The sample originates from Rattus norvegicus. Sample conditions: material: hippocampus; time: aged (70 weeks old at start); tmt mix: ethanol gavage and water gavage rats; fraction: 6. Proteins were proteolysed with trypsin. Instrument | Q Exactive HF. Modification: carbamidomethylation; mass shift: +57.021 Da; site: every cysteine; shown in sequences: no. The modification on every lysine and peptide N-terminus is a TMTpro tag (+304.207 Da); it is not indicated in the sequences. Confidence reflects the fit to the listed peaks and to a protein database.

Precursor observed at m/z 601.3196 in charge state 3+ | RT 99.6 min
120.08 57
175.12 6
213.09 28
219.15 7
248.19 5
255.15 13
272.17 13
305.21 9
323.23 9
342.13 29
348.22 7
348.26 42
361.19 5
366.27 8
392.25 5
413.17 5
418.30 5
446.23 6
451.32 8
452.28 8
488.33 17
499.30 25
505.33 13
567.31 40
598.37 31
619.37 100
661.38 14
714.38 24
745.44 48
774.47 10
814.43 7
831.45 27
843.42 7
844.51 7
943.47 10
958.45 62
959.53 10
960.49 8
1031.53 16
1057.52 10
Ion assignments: 175.12 is y1 +R | 272.17 is y2 +P | 499.30 is y4 +NI | 598.37 is y5 +V | 745.44 is y6 +F | 844.51 is y7 +V | 959.53 is y8 +D | 452.28 is b1 +F | 567.31 is b2 +D | 714.38 is b3 +F | 843.42 is b4 +E | 958.45 is b5 +D | 1057.52 is b6 +V | 255.15 is y2-NH3 | 361.19 is internal FVN | 120.08 is Imm-F | 305.21 is tag ion
Peptide call: FDFEDVFVNIPR
Certainty: near certain
Modifications: only the fixed ones; Monoisotopic mass: 1800.9371 Da; Precursor error: -0.1 ppm; Explained intensity: 49%; Bonds covered: 10 of 11; Taxon: Rattus norvegicus; Peptide ends: one end was not made by the enzyme